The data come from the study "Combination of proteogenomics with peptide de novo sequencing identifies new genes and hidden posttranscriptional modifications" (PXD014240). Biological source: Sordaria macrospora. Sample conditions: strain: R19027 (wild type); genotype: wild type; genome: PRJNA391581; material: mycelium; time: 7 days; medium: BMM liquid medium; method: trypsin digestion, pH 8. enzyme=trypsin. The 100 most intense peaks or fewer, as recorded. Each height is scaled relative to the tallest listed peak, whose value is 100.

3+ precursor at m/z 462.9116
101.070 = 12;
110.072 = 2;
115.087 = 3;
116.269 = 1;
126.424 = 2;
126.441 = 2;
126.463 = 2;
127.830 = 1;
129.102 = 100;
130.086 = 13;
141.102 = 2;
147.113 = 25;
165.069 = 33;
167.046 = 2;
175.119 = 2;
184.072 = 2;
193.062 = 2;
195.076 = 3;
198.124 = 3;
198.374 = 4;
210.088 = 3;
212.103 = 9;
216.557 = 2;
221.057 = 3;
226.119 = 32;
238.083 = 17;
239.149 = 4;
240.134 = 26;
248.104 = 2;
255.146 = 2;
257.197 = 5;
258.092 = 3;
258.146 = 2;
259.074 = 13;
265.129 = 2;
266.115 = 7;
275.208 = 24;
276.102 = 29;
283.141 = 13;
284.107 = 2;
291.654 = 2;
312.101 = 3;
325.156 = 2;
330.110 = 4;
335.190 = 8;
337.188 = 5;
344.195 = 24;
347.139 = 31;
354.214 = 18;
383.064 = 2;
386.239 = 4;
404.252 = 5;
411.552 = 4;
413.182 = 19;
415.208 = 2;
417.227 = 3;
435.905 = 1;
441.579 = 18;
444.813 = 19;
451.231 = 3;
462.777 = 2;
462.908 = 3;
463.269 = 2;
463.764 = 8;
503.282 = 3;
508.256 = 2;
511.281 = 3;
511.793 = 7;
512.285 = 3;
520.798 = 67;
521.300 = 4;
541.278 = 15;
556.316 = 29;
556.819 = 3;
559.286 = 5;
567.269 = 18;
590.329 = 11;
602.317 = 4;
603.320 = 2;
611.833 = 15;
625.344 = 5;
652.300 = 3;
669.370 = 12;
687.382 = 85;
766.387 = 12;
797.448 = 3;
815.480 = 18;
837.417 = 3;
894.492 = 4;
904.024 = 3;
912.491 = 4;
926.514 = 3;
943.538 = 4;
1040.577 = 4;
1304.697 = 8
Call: M[+15.9949]QAPQKPWEKK (99%)
PTMs: oxidation on M1; Molecular formula: C62H99N17O17S; Calculated mass: 1385.7126 Da; Mass error: +0.3 ppm; Order taken from the database: M1-Q2
Peak assignments: 101.070 (imm. Q), 129.102 (y1-H2O), 130.086 (y1-NH3), 147.113 (y1), 198.124 (internal PQ-CO), 212.103 (b2-CH4SO), 226.119 (internal PQ), 240.134 (internal EK-H2O), 248.104 (a2), 257.197 (y2-H2O), 258.092 (b2-H2O), 258.146 (internal EK), 259.074 (b2-NH3), 275.208 (y2), 276.102 (b2), 283.141 (b3-CH4SO), 330.110 (b3-NH3), 335.190 (y5-H2O++), 344.195 (y5++), 347.139 (b3), 354.214 (internal PQK), 386.239 (y3-H2O), 404.252 (y3), 413.182 (internal PWE), 441.579 (prec-CH4SO+++), 462.908 (prec+++), 511.793 (y8-H2O++), 512.285 (y8-NH3++), 520.798 (y8++), 521.300 (y8++ M+1), 541.278 (internal KPWE), 556.316 (y9++), 556.819 (y9++ M+1), 590.329 (y4), 611.833 (y10-NH3++), 669.370 (y5-H2O), 687.382 (y5), 766.387 (internal PQKPWE), 815.480 (y6), 926.514 (y7-NH3), 943.538 (y7)